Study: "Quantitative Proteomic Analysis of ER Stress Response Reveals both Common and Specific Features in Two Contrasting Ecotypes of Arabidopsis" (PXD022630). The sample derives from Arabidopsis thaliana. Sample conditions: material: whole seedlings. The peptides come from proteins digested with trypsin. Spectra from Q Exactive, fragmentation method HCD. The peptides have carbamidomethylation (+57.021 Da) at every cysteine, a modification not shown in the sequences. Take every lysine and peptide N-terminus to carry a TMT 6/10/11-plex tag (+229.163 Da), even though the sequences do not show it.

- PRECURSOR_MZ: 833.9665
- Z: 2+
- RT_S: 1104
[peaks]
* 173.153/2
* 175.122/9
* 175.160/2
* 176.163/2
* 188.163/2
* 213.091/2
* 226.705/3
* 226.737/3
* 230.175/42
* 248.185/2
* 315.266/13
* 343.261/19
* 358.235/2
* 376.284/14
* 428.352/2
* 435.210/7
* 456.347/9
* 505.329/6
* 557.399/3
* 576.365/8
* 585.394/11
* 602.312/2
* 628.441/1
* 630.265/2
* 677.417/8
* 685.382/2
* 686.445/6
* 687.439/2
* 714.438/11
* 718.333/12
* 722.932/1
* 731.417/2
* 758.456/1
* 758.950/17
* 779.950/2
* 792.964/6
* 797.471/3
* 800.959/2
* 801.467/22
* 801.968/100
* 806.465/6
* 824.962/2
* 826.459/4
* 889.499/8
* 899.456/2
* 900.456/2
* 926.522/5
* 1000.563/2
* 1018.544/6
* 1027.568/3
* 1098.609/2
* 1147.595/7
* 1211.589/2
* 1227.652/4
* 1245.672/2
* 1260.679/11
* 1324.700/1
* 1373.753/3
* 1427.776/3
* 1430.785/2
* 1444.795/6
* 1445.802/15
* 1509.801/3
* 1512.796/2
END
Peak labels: y1 +K (376.284), y2 +E (505.329), y3 +A (576.365), y4 +T (677.417), y5 +E (806.465), y8 +EEM(ox) (1211.589), b1 +I (343.261), b2 +L (456.347), b3 +E (585.394), b4 +E (714.438), y6-CH4SO (889.499), y7-CH4SO (1018.544), y8-CH4SO (1147.595), y9-CH4SO (1260.679), b5-CH4SO (797.471), b6-CH4SO (926.522), b7-CH4SO (1027.568), b8-CH4SO (1098.609), b9-CH4SO (1227.652), a1 (315.266), a2 (428.352), a3 (557.399), a4 (686.445), prec-CH4SO^2+ (801.968), prec-H2O^2+ (824.962), intact tag (230.175), a4 M+1 (687.439)
Shortlist:
* ILEEM(ox)ETAEK	99%
Modified residues: oxidation on M5 | Molecular formula: C66[13C]8H125N13[15N]2O25S | Explained intensity: 67% | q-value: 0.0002